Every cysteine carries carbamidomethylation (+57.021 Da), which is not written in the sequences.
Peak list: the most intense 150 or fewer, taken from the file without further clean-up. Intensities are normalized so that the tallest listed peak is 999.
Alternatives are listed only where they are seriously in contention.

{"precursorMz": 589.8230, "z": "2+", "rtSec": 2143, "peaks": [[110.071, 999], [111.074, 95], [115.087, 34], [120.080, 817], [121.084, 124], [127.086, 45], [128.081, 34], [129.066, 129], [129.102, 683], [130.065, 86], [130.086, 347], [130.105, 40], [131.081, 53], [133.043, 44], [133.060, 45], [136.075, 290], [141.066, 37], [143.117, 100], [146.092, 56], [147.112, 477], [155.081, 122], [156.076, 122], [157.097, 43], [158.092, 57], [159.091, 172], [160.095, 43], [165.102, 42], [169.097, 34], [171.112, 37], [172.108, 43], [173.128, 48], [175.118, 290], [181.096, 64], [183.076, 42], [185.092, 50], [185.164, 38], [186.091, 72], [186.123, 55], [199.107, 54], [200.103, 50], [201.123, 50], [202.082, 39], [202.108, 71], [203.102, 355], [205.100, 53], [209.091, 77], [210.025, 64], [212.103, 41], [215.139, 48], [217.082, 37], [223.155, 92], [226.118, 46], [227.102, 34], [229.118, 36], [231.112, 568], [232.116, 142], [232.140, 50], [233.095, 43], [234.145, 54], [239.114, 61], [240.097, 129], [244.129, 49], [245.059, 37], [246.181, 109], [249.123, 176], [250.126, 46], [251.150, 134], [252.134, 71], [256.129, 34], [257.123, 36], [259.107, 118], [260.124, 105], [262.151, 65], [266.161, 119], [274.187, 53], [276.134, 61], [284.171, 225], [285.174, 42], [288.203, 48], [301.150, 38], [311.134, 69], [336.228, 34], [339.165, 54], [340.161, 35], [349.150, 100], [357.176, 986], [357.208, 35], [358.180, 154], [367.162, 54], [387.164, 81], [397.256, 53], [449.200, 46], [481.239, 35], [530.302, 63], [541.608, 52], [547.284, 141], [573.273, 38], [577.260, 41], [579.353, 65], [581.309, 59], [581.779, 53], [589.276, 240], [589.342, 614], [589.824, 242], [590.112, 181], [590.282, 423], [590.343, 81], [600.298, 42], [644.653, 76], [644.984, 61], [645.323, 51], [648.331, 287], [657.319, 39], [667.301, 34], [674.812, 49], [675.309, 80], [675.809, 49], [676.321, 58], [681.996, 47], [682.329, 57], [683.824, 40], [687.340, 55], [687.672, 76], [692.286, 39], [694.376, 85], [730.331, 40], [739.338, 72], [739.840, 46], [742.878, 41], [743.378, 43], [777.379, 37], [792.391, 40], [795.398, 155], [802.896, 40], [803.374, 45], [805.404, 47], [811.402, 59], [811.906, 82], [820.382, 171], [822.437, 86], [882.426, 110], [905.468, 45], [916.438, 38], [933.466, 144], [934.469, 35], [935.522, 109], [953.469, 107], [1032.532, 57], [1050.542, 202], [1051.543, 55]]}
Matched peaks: 147.112 is y1+; 246.181 is y2+; 579.353 is y5+; 694.376 is y6+; 822.437 is y7+; 935.522 is y8+; 1050.542 is y9+; 244.129 is b2+; 357.208 is b3+; 600.298 is b5+; 657.319 is b6+; 820.382 is b7+; 933.466 is b8+; 1032.532 is b9+; 129.102 is y1-H2O+; 130.086 is y1-NH3+; 805.404 is y7-NH3+; 226.118 is b2-H2O+; 227.102 is b2-NH3+; 916.438 is b8-NH3+; 792.391 is a7+; 905.468 is a8+; 581.309 is p-NH3++; 589.824 is p++; 136.075 is Imm-Y; 130.105 is y1-H2O+ iso1; 934.469 is b8+ iso1; 1051.543 is y9+ iso1
Best match: KDLQDGYLVK
Estimated probability: 99%
Molecular formula: C53H87N13O17 | Calculated monoisotopic mass: 1177.6343 Da | Share of listed intensity explained: 22% | Backbone bonds with an ion: 9 of 9 | Observed mass: 1177.631 Da

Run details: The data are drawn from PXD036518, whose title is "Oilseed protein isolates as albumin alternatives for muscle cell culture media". Sample conditions: organism: Brassica napus; material: rapeseed protein isolate; extract: alkaline extraction, acid precipitation, soluble at pH 7.2, ultrafiltration 3 kDa. Proteolytic enzyme: trypsin. The peptide ions were fragmented by HCD; the mass spectrometer was Orbitrap Exploris 480.